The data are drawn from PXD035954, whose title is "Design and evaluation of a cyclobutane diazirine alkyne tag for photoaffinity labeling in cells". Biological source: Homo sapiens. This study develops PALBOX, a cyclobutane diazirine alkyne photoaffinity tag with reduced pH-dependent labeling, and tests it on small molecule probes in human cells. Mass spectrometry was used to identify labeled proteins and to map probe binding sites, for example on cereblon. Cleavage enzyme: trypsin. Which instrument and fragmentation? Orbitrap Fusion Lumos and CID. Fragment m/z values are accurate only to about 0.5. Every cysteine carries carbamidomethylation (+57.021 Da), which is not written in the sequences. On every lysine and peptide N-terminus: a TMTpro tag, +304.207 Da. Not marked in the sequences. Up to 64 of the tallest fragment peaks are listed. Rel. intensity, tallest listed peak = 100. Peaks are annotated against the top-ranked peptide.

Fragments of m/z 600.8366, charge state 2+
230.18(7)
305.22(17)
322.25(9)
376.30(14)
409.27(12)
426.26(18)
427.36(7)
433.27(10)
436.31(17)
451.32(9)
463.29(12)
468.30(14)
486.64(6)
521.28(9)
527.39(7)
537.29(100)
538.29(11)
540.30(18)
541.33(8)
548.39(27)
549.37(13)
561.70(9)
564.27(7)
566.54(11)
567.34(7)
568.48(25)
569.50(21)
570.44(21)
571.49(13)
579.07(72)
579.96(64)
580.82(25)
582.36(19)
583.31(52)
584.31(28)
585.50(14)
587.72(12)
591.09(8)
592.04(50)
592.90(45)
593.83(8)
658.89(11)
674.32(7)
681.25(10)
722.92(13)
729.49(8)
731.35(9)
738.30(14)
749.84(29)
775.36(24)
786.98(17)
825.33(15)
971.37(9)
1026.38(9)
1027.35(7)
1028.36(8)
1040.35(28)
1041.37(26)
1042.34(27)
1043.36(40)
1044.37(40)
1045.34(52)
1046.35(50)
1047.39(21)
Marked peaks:
mz,ion
376.30,b1
426.26,y4
427.36,y4 13C
463.29,b2
527.39,y5
592.04,parent-H2O^2
674.32,b4
738.30,y7
775.36,b5
825.33,y8
1026.38,b8
1027.35,b8 13C
Call: ASPNTPPGR
Probability correct: 0.90
Lower-ranked matches: none
Modified residues: only the fixed ones
Elemental formula: C45[13C]7H86N14[15N]2O16
Theoretical neutral mass: 1199.6583 Da
Mass error: +0.3 ppm
Intensity explained: 14%
Organism: Homo sapiens
Precursor neutral mass: 1199.659 Da